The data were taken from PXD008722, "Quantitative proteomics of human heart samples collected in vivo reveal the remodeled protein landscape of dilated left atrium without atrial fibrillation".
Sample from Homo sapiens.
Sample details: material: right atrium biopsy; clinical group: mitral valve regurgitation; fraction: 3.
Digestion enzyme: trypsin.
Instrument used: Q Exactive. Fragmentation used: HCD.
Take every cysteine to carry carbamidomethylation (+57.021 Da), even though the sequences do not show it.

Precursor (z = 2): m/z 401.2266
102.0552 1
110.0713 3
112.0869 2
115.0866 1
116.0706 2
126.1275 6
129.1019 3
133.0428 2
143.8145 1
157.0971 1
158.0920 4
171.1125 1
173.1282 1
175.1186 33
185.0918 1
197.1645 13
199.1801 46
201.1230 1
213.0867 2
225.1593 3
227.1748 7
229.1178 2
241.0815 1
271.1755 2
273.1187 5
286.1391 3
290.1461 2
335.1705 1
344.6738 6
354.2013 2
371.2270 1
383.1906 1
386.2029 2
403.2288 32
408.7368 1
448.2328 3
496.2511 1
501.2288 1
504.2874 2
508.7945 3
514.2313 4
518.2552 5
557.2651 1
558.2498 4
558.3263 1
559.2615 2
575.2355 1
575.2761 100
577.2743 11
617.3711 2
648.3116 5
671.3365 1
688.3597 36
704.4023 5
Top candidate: LLGDLDR
Probability: 0.50
Runners-up: ILGDIDR (confidence 0.50)
Mass alone cannot separate the I and L versions.
Annotation, taking the likeliest candidate: 112.0869 (imm R-NH3), 158.0920 (y1-NH3), 171.1125 (LG internal), 175.1186 (y1), 199.1801 (a2), 201.1230 (DL-CO internal), 227.1748 (b2), 229.1178 (DL internal), 273.1187 (y2-NH3), 286.1391 (LGD internal), 290.1461 (y2), 386.2029 (y3-NH3), 403.2288 (y3), 501.2288 (y4-NH3), 518.2552 (y4), 557.2651 (y5-H2O), 558.2498 (y5-NH3), 575.2761 (y5), 671.3365 (y6-NH3), 688.3597 (y6)